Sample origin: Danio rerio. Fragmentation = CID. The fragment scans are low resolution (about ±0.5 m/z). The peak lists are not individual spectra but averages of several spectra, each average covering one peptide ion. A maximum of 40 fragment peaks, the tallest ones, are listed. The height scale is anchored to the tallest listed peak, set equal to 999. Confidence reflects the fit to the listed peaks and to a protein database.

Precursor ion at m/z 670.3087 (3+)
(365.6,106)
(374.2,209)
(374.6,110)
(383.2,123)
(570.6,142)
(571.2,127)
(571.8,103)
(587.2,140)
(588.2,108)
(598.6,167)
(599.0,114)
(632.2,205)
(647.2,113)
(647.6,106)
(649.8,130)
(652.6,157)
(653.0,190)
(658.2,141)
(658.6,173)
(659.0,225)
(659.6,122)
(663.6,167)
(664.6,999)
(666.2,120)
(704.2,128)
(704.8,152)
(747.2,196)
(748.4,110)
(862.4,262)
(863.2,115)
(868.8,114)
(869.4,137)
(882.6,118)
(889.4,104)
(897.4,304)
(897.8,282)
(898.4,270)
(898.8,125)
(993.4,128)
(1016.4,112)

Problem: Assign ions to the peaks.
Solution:
383.2  y3 +HAR
587.2  y5 +GF
747.2  y6 +C(cam)
374.2  y6(2+)
862.4  y7 +D
993.4  y8 +M
571.2  y9(2+) +F
704.8  y12(2+) +PAV
868.8  y15(2+) +SNK
897.4  y16(2+) +G
869.4  b9
1016.4  b10 +F
882.6  b16(2+)
664.6  parent-18(3+)

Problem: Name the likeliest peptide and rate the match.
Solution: {"NTGSNKPAVFMDC(cam)GFHAR": "99%"}

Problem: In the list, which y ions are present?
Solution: y3, y5, y6, y7, y8, y9, y12, y15 and y16.

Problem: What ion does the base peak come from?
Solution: Ion: parent-18(3+). m/z: 664.6. Corresponds to the whole peptide after loss of water.

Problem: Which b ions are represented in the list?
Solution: b9, b10 and b16.